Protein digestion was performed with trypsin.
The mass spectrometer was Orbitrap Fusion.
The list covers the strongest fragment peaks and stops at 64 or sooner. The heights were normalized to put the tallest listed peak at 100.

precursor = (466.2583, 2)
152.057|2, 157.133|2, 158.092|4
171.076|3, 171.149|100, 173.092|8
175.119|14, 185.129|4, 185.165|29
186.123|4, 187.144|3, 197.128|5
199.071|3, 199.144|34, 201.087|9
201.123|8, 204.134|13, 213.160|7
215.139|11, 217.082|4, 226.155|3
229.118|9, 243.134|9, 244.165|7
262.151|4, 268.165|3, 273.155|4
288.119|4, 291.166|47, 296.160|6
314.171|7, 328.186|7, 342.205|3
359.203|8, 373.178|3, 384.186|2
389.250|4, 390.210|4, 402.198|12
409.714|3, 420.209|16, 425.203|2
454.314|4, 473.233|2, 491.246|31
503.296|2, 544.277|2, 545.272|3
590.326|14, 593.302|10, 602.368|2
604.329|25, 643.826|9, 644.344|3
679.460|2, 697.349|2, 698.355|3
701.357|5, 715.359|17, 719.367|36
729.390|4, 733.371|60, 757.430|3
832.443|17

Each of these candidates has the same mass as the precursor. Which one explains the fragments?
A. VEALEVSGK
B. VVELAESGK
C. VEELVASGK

VVELAESGK (B). Counting the matched b and y ions gives 4 for A, 9 for B and 4 for C.

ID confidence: almost certain, 99%
Fragment assignments: 171.15: a2, 733.37: y7, 291.17: y3, 199.14: b2, 491.25: y5, 604.33: y6, 832.44: y8, 715.36: y7-H2O, 420.21: y4, 204.13: y2, 402.20: y4-H2O, 215.14: int EL-CO, 201.09: int AE, 229.12: int VE, 243.13: int EL, 173.09: int AE-CO, 201.12: int VE-CO, 314.17: int ELA, 328.19: b3, 296.16: int ELA-H2O, 186.12: y2-H2O, 288.12: int AES, 185.13: int LA, 217.08: int ES, 273.16: y3-H2O, 199.07: int ES-H2O, 473.23: y5-H2O, 157.13: int LA-CO